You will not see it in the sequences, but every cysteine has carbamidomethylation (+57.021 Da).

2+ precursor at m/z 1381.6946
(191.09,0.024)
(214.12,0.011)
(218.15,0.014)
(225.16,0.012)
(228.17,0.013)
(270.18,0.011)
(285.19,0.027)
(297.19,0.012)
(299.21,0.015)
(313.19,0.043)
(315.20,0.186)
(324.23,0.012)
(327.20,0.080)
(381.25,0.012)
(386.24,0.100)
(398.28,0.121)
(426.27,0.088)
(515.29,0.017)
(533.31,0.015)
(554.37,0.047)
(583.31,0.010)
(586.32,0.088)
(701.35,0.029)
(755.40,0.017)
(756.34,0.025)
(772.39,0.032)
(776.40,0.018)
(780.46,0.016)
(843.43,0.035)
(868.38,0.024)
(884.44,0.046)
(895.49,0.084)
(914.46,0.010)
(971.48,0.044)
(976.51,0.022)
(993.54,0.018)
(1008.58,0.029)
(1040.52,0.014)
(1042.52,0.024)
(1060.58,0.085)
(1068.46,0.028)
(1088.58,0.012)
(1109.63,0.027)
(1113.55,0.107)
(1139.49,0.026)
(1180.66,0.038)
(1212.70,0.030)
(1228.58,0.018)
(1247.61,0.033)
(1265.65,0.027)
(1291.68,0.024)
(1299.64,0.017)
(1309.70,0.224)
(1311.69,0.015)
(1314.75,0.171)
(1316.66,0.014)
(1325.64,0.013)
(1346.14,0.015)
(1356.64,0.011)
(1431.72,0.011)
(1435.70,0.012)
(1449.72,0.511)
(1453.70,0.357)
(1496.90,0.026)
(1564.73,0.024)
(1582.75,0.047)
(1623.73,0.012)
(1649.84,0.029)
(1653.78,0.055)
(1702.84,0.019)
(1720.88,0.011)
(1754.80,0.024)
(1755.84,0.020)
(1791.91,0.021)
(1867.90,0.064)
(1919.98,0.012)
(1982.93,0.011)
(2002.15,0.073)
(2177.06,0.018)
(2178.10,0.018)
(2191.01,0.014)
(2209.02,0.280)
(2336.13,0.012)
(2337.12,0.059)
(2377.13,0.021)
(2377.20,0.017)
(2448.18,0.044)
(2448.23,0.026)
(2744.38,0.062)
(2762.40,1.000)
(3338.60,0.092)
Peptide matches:
* LGVGVKPEDLTAEPGADAAGAAADAEAPAK	0.99
Chemical formula: C118H192N32O44 | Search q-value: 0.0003 | Protein match: Protein RecA (recA, A0ABY3YXJ4) | Neutral mass: 2761.375 Da
Peak annotations:
218.15 → y2
315.20 → y3
386.24 → y4
515.29 → y5
586.32 → y6
701.35 → y7
772.39 → y8
843.43 → y9
914.46 → y10
971.48 → y11
1042.52 → y12
1113.55 → y13
1228.58 → y14
1356.64 → y16
1453.70 → y17
1582.75 → y18
1653.78 → y19
1754.80 → y20
1867.90 → y21
1982.93 → y22
2209.02 → y24
2337.12 → y25
270.18 → b3
327.20 → b4
426.27 → b5
554.37 → b6
780.46 → b8
895.49 → b9
1008.58 → b10
1109.63 → b11
1180.66 → b12
1309.70 → b13
1649.84 → b17
1720.88 → b18
1791.91 → b19
1919.98 → b21
2177.06 → b24
2377.13 → b26
2448.18 → b27
297.19 → y3-H2O
1435.70 → y17-H2O
1564.73 → y18-H2O
2191.01 → y24-H2O
1316.66 → y29-NH3++
1291.68 → b13-H2O
1702.84 → b18-H2O
299.21 → a4
398.28 → a5
2762.40 → prec
214.12 → internal GVG
228.17 → internal VK
285.19 → internal GVK
313.19 → internal GVGV

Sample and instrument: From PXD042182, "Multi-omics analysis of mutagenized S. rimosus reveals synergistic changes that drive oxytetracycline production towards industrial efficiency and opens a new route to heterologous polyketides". The analysed material came from Streptomyces rimosus subsp. rimosus. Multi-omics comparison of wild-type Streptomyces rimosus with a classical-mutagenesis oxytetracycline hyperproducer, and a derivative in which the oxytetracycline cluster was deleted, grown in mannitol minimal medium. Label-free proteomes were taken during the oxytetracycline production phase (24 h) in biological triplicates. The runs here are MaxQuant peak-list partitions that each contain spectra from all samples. Recorded for this sample: material: cells. Enzyme used for proteolysis: trypsin. Note that the instrument was Q Exactive HF. Processing: isotope clusters collapsed and converted to charge 1; other peaks left as measured.